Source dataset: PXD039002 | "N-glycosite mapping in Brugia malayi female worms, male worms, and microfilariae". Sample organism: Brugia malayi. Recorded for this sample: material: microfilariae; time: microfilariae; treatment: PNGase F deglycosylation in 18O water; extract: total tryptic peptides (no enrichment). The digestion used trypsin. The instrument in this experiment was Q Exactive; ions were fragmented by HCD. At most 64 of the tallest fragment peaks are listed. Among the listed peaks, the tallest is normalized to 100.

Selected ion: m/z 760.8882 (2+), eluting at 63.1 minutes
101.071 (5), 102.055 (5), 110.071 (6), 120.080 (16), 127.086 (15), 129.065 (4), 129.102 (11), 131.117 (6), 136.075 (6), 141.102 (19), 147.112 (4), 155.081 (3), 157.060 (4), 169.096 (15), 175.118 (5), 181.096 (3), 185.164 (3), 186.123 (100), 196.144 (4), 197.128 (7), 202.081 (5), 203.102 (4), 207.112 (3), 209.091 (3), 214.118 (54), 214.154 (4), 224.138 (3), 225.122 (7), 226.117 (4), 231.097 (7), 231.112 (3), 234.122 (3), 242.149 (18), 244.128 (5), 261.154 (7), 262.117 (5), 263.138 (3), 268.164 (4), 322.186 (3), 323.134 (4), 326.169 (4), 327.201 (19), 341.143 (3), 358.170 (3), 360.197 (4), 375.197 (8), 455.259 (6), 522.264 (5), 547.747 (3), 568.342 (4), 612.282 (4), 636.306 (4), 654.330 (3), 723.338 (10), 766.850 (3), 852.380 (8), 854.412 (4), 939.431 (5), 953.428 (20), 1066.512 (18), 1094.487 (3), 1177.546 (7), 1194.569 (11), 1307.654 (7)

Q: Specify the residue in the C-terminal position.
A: Lysine, K.

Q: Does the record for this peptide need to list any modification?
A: No modification to report.

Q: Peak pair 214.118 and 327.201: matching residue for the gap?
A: The difference is 113.083, which corresponds to leucine or isoleucine (L/I), residue mass 113.084.

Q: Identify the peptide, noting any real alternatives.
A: NVIQLTESNFNNK (high)

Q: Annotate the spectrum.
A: {"imm. Q": 101.071, "imm. E": 102.055, "imm. F": 120.080, "y1-H2O": 129.102, "y1": 147.112, "a2": 186.123, "int(SN)": 202.081, "int(TE-CO)": 203.102, "b2": 214.118, "int(IQ-CO)": 214.154, "int(TE)": 231.097, "int(NF-CO)": 234.122, "int(IQ)": 242.149, "y2-NH3": 244.128, "y2": 261.154, "int(NF)": 262.117, "b3": 327.201, "y3-NH3": 358.170, "y3": 375.197, "b4": 455.259, "y4": 522.264, "b5": 568.342, "y5": 636.306, "y11^2+": 654.330, "y6": 723.338, "y7": 852.380, "y8": 953.428, "y9": 1066.512, "y10-NH3": 1177.546, "y10": 1194.569, "y11": 1307.654}

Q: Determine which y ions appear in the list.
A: y1, y2, y3, y4, y5, y6, y7, y8, y9, y10 and y11.

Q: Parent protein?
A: Protein disulfide-isomerase A6 homolog (bma-pdi-6, A0A0H5S7C9), residues 22 to 34.

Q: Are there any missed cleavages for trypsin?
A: It has none.

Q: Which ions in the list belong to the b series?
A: b2, b3, b4 and b5.